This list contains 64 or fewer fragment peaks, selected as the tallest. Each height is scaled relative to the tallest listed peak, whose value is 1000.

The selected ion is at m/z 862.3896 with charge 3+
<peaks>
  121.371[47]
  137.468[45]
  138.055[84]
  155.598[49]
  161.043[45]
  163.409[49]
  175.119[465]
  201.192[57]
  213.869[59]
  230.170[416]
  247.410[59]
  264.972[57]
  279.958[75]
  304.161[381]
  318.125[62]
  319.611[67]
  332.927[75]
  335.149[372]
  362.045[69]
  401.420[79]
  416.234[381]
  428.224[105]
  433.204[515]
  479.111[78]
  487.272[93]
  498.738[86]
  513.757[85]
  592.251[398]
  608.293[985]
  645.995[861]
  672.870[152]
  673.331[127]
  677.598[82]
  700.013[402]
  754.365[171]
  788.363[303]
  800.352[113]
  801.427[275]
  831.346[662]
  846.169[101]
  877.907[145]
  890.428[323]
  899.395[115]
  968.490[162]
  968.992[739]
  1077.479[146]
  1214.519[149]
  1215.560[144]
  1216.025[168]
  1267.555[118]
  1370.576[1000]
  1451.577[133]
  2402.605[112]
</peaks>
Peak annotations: 1370.576 = y12 | 608.293 = b10^2 | 831.346 = y7 | 433.204 = y3 | 175.119 = y1 | 230.170 = intact tag | 304.161 = y2 | 416.234 = b2 | 788.363 = b6 | 877.907 = b15^2 | 673.331 = b5 | 899.395 = y16^2 | 428.224 = internal-DRVG | 487.272 = b3 | 513.757 = b8-NH3^2
Sequence: [TMT6plex]-ADAGEDRVGDGPQQEPGEDEER
Probability: 90%
PTMs: a TMT 6/10/11-plex tag on the N-terminus
Calculated mass: 2584.1476 Da
Precursor mass error: -0.3 ppm
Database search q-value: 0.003
Source protein: Chloride intracellular channel protein 6 (CLIC6, Q96NY7)
Taxon: Homo sapiens
Measured neutral mass: 2584.147 Da

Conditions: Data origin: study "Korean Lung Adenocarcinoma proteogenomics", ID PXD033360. Source species: Homo sapiens. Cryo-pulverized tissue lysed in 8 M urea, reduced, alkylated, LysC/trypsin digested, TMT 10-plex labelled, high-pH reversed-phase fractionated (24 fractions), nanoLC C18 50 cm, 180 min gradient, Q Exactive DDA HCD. Sample conditions: material: lung tissue; clinical group: never-smoker lung adenocarcinoma without EGFR or ALK alteration; extract: tryptic peptides, high-pH reversed-phase fraction, global proteome; fraction: 8. Proteolysis: trypsin. Spectra were recorded on Q Exactive using HCD fragmentation.